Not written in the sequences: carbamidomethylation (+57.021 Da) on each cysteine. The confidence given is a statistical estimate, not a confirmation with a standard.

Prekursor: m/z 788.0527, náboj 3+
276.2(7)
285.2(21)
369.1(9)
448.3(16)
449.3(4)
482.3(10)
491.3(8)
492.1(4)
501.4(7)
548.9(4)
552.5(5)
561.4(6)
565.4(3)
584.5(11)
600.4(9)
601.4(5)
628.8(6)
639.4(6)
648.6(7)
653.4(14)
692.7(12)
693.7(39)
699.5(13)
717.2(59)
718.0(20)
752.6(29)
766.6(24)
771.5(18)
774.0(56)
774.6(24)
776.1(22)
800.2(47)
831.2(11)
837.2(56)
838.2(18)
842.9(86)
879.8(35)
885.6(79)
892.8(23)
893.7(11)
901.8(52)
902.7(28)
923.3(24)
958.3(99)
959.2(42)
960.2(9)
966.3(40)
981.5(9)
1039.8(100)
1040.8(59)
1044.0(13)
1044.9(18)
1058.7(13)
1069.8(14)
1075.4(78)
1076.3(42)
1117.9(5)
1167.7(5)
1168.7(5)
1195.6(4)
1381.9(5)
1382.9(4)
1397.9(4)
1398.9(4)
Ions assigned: 276.2 (y_2) | 285.2 (b_3) | 448.3 (b_4) | 449.3 (b_4 iso1) | 491.3 (y_8++) | 548.9 (y_9++) | 561.4 (b_5) | 584.5 (y_10++) | 653.4 (y_5) | 693.7 (y_17+++) | 699.5 (y_12++) | 717.2 (y_18+++) | 837.2 (y_14++) | 901.8 (y_15++) | 958.3 (y_16++) | 981.5 (y_8) | 1039.8 (y_17++) | 1044.0 (b_18++) | 1075.4 (y_18++) | 1167.7 (y_10) | 1195.6 (b_10) | 1381.9 (b_12) | 1382.9 (b_12 iso1)
Likeliest peptide: (carb)-GIAYIEFKTEADAEKTFEEK
Confidence in the match: 85%
Modifications: carbamylation on the N-terminus
Chemical formula: C106H160N24O37
Share of listed intensity explained: 41%
Bonds covered: 11 of 19
Protein's organism: Homo sapiens
Neutral mass: 2361.136 Da

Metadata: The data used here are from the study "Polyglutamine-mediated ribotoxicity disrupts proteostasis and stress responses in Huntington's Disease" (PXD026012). Organisms in this study: Homo sapiens and Mus musculus. Experimental condition: method: CID, ion trap MS/MS peak list (MaxQuant). Enzyme used for proteolysis: trypsin. Fragment tolerance: 0.5 m/z.